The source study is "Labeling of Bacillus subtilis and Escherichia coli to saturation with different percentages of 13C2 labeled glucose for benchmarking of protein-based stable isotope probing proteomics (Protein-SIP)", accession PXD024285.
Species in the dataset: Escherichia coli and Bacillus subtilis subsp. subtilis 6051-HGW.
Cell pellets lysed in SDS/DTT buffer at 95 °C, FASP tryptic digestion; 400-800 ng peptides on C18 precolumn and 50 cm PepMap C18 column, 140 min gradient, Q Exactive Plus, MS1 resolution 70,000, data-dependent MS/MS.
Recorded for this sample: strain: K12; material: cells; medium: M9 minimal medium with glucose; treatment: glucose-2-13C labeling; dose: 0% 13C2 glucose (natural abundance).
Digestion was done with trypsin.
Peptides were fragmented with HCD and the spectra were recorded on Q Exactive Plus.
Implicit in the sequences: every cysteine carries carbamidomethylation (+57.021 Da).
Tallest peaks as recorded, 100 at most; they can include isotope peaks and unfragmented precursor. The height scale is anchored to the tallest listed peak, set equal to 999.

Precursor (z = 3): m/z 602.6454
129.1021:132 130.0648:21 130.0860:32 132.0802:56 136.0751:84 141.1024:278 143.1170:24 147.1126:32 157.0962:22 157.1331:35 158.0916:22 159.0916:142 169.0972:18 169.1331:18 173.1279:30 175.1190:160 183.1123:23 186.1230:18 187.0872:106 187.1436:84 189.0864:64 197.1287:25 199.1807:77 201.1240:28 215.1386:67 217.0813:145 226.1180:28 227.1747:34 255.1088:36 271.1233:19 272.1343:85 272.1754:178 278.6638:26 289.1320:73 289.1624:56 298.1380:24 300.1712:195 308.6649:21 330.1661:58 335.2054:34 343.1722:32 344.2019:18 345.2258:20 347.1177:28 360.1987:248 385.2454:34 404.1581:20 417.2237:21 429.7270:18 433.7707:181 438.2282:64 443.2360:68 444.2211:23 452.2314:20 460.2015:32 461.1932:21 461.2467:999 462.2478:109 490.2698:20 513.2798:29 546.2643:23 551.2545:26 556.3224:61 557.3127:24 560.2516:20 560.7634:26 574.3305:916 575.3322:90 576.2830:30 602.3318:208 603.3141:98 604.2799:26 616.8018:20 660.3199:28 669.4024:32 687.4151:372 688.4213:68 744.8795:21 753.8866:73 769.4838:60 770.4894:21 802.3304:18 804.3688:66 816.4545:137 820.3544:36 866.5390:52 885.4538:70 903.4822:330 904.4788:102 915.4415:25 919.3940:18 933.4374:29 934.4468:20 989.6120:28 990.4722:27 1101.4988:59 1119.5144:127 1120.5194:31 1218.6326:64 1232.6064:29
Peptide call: LWCKDTVSELLTANR
Probability correct: 99%
Formula: C78H128N22O25S
Calculated monoisotopic mass: 1804.9142 Da
Precursor error: +0.1 ppm
Intensity explained: 72%
From protein: Argininosuccinate lyase (argH, Q8X730)
Protein's organism: Escherichia coli
Precursor neutral mass: 1804.914 Da
Stretches of unproven order: L1-W2, D5-T6
Matched peaks:
158.0916 → y1-NH3+
159.0916 → Imm-W
173.1279 → internal TV-CO
175.1190 → y1+
183.1123 → internal TV-H2O
187.1436 → internal LT-CO
189.0864 → internal DT-CO
197.1287 → internal LT-H2O
199.1807 → internal LL-CO
201.1240 → internal TV
215.1386 → internal LT
217.0813 → internal DT
227.1747 → internal LL
272.1343 → y2-NH3+
272.1754 → a2+
278.6638 → y5-H2O++
289.1320 → internal CK
289.1624 → y2+
300.1712 → b2+
330.1661 → internal SEL
335.2054 → y6-H2O++
343.1722 → y3-NH3+
347.1177 → internal WC
360.1987 → y3+
404.1581 → internal CKD
443.2360 → y4-H2O+
444.2211 → y4-NH3+
460.2015 → b3+
461.2467 → y4+
462.2478 → y4+ M+1
551.2545 → b9-H2O++
556.3224 → y5-H2O+
574.3305 → y5+
575.3322 → y5+ M+1
616.8018 → b10++
669.4024 → y6-H2O+
687.4151 → y6+
688.4213 → y6+ M+1
744.8795 → y13-H2O++
753.8866 → y13++
804.3688 → b6+
816.4545 → y7+
903.4822 → y8+
904.4788 → y8+ M+1
990.4722 → b8+
1101.4988 → b9-H2O+
1119.5144 → b9+
1120.5194 → b9+ M+1
1218.6326 → y11+
1232.6064 → b10+